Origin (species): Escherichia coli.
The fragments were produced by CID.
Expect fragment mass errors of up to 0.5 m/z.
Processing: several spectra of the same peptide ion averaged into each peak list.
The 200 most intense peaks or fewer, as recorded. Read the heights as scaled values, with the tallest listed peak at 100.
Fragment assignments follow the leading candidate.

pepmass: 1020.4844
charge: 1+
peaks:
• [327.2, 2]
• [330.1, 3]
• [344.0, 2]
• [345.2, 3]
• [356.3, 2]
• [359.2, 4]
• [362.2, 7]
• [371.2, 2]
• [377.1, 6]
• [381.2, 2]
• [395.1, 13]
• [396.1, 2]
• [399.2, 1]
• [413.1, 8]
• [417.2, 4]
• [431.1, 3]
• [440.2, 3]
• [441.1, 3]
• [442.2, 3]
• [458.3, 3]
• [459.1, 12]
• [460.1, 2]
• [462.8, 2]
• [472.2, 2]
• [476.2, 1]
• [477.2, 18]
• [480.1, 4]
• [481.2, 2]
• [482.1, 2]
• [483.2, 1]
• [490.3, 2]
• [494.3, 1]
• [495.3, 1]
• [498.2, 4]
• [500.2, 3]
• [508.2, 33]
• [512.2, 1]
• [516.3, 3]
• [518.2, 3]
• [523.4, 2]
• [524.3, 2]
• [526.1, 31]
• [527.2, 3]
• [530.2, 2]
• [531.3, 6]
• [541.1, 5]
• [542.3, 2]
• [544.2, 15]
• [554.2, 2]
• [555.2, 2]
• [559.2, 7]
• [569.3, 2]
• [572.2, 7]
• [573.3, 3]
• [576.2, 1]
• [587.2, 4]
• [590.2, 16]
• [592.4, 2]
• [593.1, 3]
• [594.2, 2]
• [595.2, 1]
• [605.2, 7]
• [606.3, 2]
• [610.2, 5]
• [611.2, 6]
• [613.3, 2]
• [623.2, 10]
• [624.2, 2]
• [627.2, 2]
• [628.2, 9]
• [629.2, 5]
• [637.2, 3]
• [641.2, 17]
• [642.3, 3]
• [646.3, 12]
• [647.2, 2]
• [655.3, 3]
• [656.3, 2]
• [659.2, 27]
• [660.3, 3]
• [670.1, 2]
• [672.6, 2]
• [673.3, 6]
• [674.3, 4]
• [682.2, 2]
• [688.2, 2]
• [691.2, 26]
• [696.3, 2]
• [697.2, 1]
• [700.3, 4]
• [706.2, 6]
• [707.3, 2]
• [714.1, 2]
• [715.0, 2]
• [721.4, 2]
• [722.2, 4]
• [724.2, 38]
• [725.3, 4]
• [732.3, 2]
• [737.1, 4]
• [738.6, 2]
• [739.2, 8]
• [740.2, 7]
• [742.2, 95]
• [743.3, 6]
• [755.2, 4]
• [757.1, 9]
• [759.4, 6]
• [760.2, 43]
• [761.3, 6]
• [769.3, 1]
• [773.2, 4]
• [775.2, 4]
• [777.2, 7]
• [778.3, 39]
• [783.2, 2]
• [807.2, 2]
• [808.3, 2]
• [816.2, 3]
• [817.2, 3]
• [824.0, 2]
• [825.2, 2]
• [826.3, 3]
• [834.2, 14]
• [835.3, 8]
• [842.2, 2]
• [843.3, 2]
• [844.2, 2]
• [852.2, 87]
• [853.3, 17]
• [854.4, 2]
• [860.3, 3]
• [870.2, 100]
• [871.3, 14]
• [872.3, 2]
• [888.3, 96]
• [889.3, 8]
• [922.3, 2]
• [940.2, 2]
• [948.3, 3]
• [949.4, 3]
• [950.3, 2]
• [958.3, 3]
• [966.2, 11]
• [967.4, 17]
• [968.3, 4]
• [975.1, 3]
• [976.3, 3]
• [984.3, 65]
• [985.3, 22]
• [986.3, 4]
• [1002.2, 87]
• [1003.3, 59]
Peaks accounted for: y4-H2O (459.1) | y4-H2O 13C (460.1) | y4 (477.2) | b5-H2O (526.1) | b5-H2O 13C (527.2) | b5 (544.2) | y5 (590.2) | b6-H2O (641.2) | b6-H2O 13C (642.3) | b6 (659.2) | b6 13C (660.3) | y6 (691.2) | b7-H2O (742.2) | b7-H2O 13C (743.3) | b7 or y7-H2O (760.2) | y7 (778.3) | b8-H2O (870.2) | b8-H2O 13C (871.3) | b8 (888.3) | b8 13C (889.3)
Peptide: ELSTLDTQN, probability 0.99
PTMs: none
Formula: C41H69N11O19
Monoisotopic mass: 1019.4771 Da
Stretches of unproven order: E1-L2, T7-Q8